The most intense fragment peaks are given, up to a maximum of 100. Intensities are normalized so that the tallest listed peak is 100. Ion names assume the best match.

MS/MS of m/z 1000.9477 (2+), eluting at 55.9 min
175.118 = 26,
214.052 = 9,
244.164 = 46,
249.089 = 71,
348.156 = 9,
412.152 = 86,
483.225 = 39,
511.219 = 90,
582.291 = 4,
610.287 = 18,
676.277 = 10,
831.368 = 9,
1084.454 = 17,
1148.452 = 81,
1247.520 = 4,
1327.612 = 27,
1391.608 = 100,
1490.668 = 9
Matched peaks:
1391.608 y13
511.219 b4
412.152 b3
249.089 b2
244.164 y2
483.225 a4
1327.612 y13-CH4SO
610.287 b5
676.277 y6
348.156 b3-CH4SO
1490.668 y14
582.291 a5
Suggested sequence: TM[+15.9949]YVVPFGM[+15.9949]GPLDSDDPK
How sure: 0.90
Other contenders: none close
Mods: oxidation on M2 and oxidation on M9
Formula: C88H133N19O30S2
Precursor error: -4.9 ppm
Intensity explained: 78%
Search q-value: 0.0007
Measured neutral mass: 1999.881 Da
Order not fixed by the main ion series: T1-M2, P6-L12, D13-D16, P17-K18

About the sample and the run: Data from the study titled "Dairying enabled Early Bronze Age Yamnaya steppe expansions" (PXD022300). Peptides were produced with trypsin as the protease. The spectra were recorded on Q Exactive HF.